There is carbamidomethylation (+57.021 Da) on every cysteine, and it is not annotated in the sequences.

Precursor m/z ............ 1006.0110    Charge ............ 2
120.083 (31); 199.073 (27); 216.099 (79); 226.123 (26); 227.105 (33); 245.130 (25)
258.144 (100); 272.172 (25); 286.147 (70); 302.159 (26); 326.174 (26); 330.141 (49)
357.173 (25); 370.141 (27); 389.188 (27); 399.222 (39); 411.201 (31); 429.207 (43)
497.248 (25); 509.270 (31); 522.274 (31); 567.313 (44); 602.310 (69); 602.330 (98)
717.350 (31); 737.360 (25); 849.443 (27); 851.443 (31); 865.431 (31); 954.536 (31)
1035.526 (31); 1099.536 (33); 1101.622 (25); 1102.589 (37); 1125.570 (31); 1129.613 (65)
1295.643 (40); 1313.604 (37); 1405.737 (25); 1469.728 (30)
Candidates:
1. NTNVLEQLSYNIM[Oxidation]QLSK, 0.90
Chemical formula: C86H143N23O30S
Theoretical neutral mass: 2010.0092 Da
Precursor mass error: -0.9 ppm
Explained intensity: 22%
Source protein: Tudor domain-containing protein 6 (Tdrd6, F2Z429)
Organism: Mus musculus
Order not fixed by the main ion series: N1-T2, E6-L8, S9-Y10, N11-K17
Fragment ions:
120.083 (31) = ?; 199.073 (27) = b2-NH3+; 216.099 (79) = b2+; 226.123 (26) = ?; 227.105 (33) = ?; 245.130 (25) = ?
258.144 (100) = ?; 272.172 (25) = ?; 286.147 (70) = ?; 302.159 (26) = ?; 326.174 (26) = ?; 330.141 (49) = b3+
357.173 (25) = ?; 370.141 (27) = ?; 389.188 (27) = ?; 399.222 (39) = ?; 411.201 (31) = b4-H2O+; 429.207 (43) = b4+
497.248 (25) = ?; 509.270 (31) = ?; 522.274 (31) = ?; 567.313 (44) = ?; 602.310 (69) = ?; 602.330 (98) = ?
717.350 (31) = ?; 737.360 (25) = ?; 849.443 (27) = y7+; 851.443 (31) = ?; 865.431 (31) = ?; 954.536 (31) = ?
1035.526 (31) = ?; 1099.536 (33) = y9+; 1101.622 (25) = ?; 1102.589 (37) = ?; 1125.570 (31) = ?; 1129.613 (65) = ?
1295.643 (40) = ?; 1313.604 (37) = ?; 1405.737 (25) = y12-CH4SO+; 1469.728 (30) = y12+

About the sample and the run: Organism: Mus musculus. The sample: material: testis; genotype: pAcr-EGFP transgenic; extract: anti-GFP immunoprecipitation. Protease: trypsin. MS instrument: TripleTOF 5600.